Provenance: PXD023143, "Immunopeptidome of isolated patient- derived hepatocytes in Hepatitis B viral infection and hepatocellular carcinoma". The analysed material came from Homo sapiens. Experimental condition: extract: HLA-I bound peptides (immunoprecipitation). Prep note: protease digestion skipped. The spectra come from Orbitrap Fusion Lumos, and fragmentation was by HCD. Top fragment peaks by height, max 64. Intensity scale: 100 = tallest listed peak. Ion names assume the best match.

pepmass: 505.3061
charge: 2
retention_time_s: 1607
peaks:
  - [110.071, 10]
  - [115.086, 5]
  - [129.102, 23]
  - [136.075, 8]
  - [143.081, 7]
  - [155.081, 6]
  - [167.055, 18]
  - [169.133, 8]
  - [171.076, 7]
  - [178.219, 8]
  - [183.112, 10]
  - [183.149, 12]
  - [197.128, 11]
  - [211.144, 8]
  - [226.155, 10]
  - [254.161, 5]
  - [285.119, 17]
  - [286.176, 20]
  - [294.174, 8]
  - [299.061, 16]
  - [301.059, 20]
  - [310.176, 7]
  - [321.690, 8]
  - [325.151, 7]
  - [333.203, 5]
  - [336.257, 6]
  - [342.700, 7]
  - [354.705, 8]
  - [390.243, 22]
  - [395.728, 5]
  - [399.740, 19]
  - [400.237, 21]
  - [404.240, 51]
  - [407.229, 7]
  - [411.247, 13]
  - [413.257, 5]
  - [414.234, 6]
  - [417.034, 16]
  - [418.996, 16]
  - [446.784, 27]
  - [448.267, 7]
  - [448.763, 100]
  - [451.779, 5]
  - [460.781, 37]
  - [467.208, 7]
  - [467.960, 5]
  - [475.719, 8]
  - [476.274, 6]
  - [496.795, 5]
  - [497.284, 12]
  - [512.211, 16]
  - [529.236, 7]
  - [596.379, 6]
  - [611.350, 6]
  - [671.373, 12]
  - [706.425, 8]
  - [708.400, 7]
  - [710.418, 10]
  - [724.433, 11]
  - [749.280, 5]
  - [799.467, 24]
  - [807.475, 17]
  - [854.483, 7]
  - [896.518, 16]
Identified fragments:
286.176	y3 +PVA
414.234	y4 +Q
671.373	y6 +EK
799.467	y7 +K
400.237	y7(2+)
896.518	y8 +P
448.763	y8(2+)
211.144	b2 +LP
596.379	b5 +KEK
724.433	b6 +Q
411.247	b7(2+) +P
460.781	b8(2+) +V
706.425	b6-18
451.779	b8-18(2+)
183.149	a2
496.795	prec-17(2+)
611.350	PKEKQ internal
708.400	PKEKQP internal
Candidate: LPKEKQPVA
P(correct): 0.99
Runners-up: none found
Modified residues: none; Molecular formula: C46H80N12O13; Calculated monoisotopic mass: 1008.5968 Da; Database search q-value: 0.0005; Order not fixed by the main ion series: E4-K5